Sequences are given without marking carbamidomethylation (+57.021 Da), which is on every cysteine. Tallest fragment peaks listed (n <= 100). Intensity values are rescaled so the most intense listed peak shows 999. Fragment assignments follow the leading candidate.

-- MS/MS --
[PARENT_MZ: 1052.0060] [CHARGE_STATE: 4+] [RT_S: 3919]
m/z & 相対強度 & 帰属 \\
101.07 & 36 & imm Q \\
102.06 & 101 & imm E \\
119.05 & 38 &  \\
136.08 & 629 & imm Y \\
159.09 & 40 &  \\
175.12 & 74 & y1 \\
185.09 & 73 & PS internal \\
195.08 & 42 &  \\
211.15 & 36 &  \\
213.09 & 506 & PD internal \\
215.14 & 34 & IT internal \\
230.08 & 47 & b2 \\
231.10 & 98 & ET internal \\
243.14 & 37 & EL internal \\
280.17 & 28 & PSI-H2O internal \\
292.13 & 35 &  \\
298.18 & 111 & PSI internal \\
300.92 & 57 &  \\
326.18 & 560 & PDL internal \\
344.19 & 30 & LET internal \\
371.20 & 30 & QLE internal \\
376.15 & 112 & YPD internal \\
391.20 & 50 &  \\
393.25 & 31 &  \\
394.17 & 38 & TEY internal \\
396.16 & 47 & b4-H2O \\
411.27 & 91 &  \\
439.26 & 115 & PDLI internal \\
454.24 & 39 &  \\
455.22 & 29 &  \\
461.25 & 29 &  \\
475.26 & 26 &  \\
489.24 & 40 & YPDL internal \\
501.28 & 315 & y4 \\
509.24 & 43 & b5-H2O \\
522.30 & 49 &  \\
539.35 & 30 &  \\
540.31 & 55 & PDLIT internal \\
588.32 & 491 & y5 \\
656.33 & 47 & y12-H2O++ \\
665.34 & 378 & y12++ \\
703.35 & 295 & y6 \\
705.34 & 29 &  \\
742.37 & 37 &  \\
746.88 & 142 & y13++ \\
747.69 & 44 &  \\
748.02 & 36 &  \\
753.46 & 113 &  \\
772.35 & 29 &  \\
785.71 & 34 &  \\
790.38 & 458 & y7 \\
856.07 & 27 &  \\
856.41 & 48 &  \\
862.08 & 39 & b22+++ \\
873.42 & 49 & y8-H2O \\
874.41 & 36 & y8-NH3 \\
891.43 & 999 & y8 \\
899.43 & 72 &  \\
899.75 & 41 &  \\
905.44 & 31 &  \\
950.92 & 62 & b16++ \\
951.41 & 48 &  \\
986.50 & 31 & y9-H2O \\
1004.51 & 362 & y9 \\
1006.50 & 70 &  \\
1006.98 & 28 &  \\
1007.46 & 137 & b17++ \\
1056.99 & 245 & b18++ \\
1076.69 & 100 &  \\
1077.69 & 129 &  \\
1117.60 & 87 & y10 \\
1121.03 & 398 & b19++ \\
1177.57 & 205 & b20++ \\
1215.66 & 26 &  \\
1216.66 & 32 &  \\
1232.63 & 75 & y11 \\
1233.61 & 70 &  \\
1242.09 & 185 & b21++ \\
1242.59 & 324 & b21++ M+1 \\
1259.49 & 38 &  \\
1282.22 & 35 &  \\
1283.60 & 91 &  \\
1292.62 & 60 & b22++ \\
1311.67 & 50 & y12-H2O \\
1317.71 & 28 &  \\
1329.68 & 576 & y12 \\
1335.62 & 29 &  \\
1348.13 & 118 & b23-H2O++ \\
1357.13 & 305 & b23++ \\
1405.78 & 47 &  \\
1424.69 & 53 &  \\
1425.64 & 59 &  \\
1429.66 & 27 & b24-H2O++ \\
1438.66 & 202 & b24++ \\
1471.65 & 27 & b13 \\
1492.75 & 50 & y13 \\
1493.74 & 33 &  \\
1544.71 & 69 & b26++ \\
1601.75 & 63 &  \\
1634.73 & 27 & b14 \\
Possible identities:
1. DNPSISDHDYDVLYHELVQLETEYPDLITSDSPTQR [high]
Modifications: none
Calculated monoisotopic mass: 4203.9397 Da
Cleavages seen: 21 of 35
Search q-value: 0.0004
Protein match: DNA ligase (ligA, A0AAW9K8S4)
Residues: 32-67
Protein's organism: Carnobacterium maltaromaticum
Observed mass: 4203.995 Da
Order not fixed by the main ion series: D1-N2, P3-L13, H15-E16, P33-Q35

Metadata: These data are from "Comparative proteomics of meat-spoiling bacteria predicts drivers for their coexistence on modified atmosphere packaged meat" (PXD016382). Recorded for this sample: material: bacterial cells; medium: meat simulation medium; time: exponential growth phase. The digestion used trypsin. Measured on Q Exactive HF-X (HCD).